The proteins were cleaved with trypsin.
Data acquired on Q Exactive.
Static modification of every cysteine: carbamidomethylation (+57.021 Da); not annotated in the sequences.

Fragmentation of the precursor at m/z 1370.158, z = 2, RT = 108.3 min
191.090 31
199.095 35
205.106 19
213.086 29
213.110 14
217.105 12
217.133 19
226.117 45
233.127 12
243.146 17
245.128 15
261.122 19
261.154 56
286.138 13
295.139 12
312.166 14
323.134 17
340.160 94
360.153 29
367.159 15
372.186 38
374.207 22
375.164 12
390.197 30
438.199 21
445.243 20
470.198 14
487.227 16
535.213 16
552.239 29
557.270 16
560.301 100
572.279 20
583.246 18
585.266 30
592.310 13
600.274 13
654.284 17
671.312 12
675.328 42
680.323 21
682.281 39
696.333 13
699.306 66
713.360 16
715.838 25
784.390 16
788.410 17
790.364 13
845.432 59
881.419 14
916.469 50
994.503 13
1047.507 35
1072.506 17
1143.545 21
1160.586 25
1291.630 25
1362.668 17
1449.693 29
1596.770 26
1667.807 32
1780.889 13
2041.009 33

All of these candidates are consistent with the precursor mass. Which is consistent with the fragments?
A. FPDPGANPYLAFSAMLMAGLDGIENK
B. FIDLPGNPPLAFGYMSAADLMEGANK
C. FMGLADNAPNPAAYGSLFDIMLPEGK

Selected: A, FPDPGANPYLAFSAMLMAGLDGIENK. The b and y ion matches total 22 for A, 1 for B and 0 for C.

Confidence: 99%
Identified fragments: 560.301 [y5], 340.160 [int PGAN], 699.306 [b7], 845.432 [y8], 261.154 [y2], 916.469 [y9], 226.117 [int PGA], 675.328 [y6], 682.281 [b7-NH3], 372.186 [y3-H2O], 1047.507 [y10], 2041.009 [y19], 1667.807 [y16], 390.197 [y3], 585.266 [b6], 213.086 [int PD], 360.153 [b3], 1449.693 [y14], 552.239 [int PDPGAN], 1596.770 [y15], 1291.630 [y12], 1160.586 [y11], 374.207 [int PYL], 1143.545 [b11], 438.199 [int PDPGA], 445.243 [int PYLA], 217.133 [a2], 261.122 [int PY], 243.146 [y2-H2O], 1362.668 [y13], 788.410 [y7], 1072.506 [b10], 557.270 [a6], 367.159 [int PDPG], 245.128 [b2], 592.310 [int PYLAF], 1780.889 [y17], 286.138 [int GLD], 600.274 [int PGANPY], 671.312 [a7], 233.127 [int PY-CO], 375.164 [int NPY]